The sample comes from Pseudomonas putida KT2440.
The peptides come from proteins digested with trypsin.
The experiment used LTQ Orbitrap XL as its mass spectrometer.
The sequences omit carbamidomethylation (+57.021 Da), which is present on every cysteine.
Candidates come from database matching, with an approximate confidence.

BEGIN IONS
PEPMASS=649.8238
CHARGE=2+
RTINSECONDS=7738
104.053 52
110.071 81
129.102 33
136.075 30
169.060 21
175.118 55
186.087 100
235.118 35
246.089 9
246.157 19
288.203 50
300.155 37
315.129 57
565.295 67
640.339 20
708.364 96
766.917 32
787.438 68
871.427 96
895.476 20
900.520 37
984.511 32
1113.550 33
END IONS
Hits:
1. GQELYGLYEAR - very strong
Mass error: +2.1 ppm; Intensity explained: 50%; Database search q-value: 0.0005; Source protein: DNA primase (dnaG, P0A118); Position in protein: 244-254; Measured neutral mass: 1297.633 Da
Fragment assignments: b2 (186.09) | y6 (708.36) | y7 (871.43) | b3 (315.13) | y1 (175.12) | y9 (1113.55) | y8 (984.51) | imm Y (136.08) | b2-NH3 (169.06) | y2 (246.16)